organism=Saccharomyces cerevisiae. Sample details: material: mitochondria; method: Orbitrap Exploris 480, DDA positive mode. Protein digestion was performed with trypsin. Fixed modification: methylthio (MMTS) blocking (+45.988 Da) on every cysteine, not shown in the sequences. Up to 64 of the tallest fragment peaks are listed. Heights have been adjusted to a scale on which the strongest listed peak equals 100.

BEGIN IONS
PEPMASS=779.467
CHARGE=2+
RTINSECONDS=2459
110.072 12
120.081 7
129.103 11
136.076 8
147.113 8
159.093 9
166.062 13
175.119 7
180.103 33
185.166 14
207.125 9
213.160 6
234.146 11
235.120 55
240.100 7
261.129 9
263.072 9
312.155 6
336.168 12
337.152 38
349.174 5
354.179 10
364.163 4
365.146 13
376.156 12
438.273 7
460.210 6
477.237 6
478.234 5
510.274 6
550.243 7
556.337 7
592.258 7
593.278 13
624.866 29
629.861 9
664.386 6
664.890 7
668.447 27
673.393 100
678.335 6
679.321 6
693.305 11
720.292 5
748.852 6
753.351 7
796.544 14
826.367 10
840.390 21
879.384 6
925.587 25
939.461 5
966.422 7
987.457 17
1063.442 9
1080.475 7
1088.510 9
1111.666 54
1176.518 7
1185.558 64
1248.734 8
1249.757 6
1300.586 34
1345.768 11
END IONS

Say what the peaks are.
  110.072 imm H
  159.093 imm W
  175.119 y1
  185.166 a2
  213.160 b2
  550.243 int(PHWE)
  556.337 y9(2+)
  624.866 y10(2+)
  664.386 y11-H2O(2+)
  664.890 y11-H2O(2+) M+1
  668.447 y6
  673.393 y11(2+)
  678.335 int(PHWEK)
  796.544 y7
  925.587 y8
  1111.666 y9
  1248.734 y10
  1345.768 y11

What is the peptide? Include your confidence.
LVPHWEKPIIIGR
Estimated confidence: secure, 99%

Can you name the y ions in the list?
y1, y6, y7, y8, y9, y10 and y11.

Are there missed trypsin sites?
It has none.